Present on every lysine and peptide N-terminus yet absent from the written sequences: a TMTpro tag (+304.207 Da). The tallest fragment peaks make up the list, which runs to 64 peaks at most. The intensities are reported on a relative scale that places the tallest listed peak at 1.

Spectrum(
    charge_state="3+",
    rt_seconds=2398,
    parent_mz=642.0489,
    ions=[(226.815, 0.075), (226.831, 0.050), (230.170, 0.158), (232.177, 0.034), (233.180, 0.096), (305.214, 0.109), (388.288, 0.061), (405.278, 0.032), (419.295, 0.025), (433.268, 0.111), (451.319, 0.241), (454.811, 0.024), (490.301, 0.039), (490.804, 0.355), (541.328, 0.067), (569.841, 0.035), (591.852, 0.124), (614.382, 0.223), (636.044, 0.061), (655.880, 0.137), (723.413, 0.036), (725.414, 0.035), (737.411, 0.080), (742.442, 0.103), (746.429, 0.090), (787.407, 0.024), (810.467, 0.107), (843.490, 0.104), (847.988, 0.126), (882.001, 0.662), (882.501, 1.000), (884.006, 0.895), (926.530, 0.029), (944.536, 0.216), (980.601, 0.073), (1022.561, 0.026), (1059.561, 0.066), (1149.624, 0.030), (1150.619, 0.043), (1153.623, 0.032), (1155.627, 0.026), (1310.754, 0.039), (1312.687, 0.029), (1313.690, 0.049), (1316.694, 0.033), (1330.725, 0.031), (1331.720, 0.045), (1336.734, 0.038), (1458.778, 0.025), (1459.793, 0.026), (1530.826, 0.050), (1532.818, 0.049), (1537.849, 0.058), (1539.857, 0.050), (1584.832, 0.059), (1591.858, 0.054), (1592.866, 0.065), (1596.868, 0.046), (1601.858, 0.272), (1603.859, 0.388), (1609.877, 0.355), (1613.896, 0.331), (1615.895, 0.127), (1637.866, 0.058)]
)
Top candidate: QKDTTQYK
ID confidence: 99%
Formula: C67[13C]21H145N15[15N]6O25 | Monoisotopic mass: 1923.1247 Da | Cleavages seen: 7 of 7 | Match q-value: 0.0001 | Protein: Fumarate hydratase class I (fumB, Q6ML67) | Position in protein: 85-92 | Protein's organism: Bdellovibrio bacteriovorus
Annotation:
mz,ion
305.214,cleaved tag
405.278,a1+
433.268,b1+
451.319,y1+
490.804,b3++
541.328,b4++
591.852,b5++
614.382,y2+
636.044,prec-H2O+++
655.880,b6++
725.414,y3-NH3+
737.411,b7++
742.442,y3+
746.429,y7++
843.490,y4+
926.530,y5-H2O+
944.536,y5+
980.601,b3+
1059.561,y6+
1310.754,b6+

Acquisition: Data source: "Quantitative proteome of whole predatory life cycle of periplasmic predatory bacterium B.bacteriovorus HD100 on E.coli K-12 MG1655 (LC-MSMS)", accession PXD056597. The sample derives from Bdellovibrio bacteriovorus HD100. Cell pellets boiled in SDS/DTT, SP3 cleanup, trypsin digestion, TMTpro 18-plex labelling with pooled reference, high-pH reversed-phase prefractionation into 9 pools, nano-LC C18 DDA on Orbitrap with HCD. Recorded for this sample: strain: HD100 and K-12 MG1655; material: cell pellet; genotype: wild type; medium: Ca/HEPES buffer. The proteins were cleaved with trypsin. MS/MS acquired on Orbitrap Fusion Lumos.